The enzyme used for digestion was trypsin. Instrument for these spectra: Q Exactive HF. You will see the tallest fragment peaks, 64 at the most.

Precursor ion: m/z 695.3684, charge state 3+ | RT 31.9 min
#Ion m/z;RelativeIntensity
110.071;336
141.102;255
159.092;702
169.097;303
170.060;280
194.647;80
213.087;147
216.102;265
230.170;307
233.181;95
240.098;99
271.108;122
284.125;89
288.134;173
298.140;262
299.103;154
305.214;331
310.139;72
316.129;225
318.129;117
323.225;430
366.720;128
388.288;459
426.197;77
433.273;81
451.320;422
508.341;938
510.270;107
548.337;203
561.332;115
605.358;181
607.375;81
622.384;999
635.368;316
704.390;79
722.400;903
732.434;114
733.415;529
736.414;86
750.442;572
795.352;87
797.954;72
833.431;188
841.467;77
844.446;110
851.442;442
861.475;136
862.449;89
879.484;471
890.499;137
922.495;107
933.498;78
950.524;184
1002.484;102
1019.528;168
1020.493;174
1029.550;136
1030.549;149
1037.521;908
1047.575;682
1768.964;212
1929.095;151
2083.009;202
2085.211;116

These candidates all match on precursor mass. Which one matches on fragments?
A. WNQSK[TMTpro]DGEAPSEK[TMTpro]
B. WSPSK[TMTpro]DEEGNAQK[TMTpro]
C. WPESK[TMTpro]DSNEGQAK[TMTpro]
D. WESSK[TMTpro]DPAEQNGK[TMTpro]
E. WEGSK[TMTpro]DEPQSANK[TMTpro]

D

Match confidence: 0.99
Annotation:
y1: 451.320
y2: 508.341
y3: 622.384
y4: 750.442
y5: 879.484
y6: 950.524
y7: 1047.575
y9++: 797.954
y10++: 841.467
y11: 1768.964
b2: 316.129
b5: 922.495
b6: 1037.521
y3-NH3: 605.358
y4-H2O: 732.434
y4-NH3: 733.415
y5-H2O: 861.475
y6-NH3: 933.498
y7-NH3: 1030.549
b6-NH3: 1020.493
a2: 288.134
int(PA-CO): 141.102
int(PA): 169.097
int(DP): 213.087
int(DPA): 284.125
int(PAE): 298.140
int(PAEQ): 426.197
int(K[TMTpro]D): 548.337
int(SSK[TMTpro]): 607.375
int(SK[TMTpro]D): 635.368
int(SSK[TMTpro]D): 722.400
int(ESSK[TMTpro]): 736.414
imm W: 159.092
cleaved tag: 305.214